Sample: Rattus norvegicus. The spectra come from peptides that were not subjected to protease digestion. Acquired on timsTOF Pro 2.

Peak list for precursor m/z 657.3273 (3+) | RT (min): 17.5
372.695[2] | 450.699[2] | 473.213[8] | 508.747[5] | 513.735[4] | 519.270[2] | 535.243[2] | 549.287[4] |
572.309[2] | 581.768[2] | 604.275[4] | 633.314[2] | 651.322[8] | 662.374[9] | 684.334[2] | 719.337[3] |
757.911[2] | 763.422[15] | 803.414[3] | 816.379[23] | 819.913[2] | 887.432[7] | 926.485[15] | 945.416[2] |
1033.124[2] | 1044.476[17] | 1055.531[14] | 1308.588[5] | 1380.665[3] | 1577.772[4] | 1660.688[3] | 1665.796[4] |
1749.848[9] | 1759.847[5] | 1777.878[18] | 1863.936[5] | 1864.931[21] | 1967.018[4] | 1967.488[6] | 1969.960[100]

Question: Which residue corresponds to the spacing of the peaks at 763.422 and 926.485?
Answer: The gap equals 163.063 and corresponds to tyrosine (Y), which has a residue mass of 163.063.

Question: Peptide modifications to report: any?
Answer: Yes: acetylation on the N-terminus.

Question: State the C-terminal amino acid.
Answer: Serine [S].

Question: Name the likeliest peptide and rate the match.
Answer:
1. (ac)-SRKASEDVEYTLRSLSS (confidence 99%)

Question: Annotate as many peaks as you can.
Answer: b9-H2O++ (513.735); y5+ (549.287); b5+ (572.309); b10++ (604.275); p-H2O+++ (651.322); y6+ (662.374); b6-NH3+ (684.334); y7+ (763.422); b7+ (816.379); y8+ (926.485); b9+ (1044.476); y9+ (1055.531); b11+ (1308.588); y12-H2O+ (1380.665); b13+ (1577.772); b15-H2O+ (1759.847); b15+ (1777.878); b16+ (1864.931); p+ (1969.960)

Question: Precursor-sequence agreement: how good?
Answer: Computed m/z 657.3324, giving -7.7 ppm error.

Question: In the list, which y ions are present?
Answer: y5, y6, y7, y8 and y9.

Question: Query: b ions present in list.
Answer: b5, b7, b9, b10, b11, b13, b15 and b16.